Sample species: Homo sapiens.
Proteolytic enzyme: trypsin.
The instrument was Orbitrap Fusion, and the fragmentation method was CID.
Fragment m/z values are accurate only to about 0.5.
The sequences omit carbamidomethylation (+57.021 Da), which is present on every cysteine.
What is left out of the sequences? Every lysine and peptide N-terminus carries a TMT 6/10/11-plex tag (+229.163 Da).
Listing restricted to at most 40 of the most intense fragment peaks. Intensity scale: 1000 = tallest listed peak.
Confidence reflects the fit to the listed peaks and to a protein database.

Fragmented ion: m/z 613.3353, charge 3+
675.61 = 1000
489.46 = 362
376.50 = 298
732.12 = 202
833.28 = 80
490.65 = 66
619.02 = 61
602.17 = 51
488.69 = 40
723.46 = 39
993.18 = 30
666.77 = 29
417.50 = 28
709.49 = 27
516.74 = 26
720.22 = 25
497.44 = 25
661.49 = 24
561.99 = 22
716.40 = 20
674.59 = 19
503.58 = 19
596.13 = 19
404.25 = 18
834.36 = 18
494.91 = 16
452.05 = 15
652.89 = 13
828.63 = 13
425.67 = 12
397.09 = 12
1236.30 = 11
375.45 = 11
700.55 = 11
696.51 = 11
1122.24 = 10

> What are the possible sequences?
NFNDLCENLLK (secure)

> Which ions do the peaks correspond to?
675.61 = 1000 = b9 2+
489.46 = 362 = y2
376.50 = 298 = y1
732.12 = 202 = b10 2+
833.28 = 80 = b5
490.65 = 66 = y2 isotope
619.02 = 61 = b8 2+
602.17 = 51 = y3
488.69 = 40 = unassigned
723.46 = 39 = unassigned
993.18 = 30 = b6
666.77 = 29 = unassigned
417.50 = 28 = b5 2+
709.49 = 27 = unassigned
516.74 = 26 = unassigned
720.22 = 25 = b4
497.44 = 25 = b6 2+
661.49 = 24 = unassigned
561.99 = 22 = b7 2+
716.40 = 20 = unassigned
674.59 = 19 = unassigned
503.58 = 19 = unassigned
596.13 = 19 = unassigned
404.25 = 18 = unassigned
834.36 = 18 = b5 isotope
494.91 = 16 = unassigned
452.05 = 15 = unassigned
652.89 = 13 = unassigned
828.63 = 13 = unassigned
425.67 = 12 = unassigned
397.09 = 12 = unassigned
1236.30 = 11 = unassigned
375.45 = 11 = unassigned
700.55 = 11 = unassigned
696.51 = 11 = unassigned
1122.24 = 10 = unassigned

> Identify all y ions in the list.
y1, y2 and y3.

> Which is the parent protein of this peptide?
C2 domain-containing protein 5 (C2CD5, Q86YS7), residues 746 to 756.